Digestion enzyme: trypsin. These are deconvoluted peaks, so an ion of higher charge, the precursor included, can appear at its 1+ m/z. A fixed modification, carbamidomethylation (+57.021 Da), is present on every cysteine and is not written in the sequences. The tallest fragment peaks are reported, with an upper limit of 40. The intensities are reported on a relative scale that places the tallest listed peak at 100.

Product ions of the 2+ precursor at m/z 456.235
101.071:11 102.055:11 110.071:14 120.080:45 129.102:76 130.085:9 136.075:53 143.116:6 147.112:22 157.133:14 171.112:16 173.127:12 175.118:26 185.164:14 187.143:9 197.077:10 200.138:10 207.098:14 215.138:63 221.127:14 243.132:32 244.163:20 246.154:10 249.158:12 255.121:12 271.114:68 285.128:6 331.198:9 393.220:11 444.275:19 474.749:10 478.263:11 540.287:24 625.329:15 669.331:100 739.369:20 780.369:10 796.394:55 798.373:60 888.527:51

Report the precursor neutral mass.
Mass (neutral) 910.455 Da, computed as (m/z − 1.00728) × 2.

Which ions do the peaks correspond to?
175.12 (y1 +R), 246.15 (y2 +A), 393.22 (y3 +F), 540.29 (y4 +F), 669.33 (y5 +E), 798.37 (y6 +E), 243.13 (b2 +LE), 780.37 (y6-18), 215.14 (a2), 102.06 (imm(E)), 120.08 (imm(F))

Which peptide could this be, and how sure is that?
LEEFFAR (0.99)

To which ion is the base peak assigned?
The peak at m/z 669.331 is y5: the last 5 residues (EFFAR), charge 1+.

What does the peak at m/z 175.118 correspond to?
m/z 175.118 is identified as y1, representing the last residue (R), charge 1+.

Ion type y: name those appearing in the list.
y1, y2, y3, y4, y5 and y6.

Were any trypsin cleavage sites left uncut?
None were missed.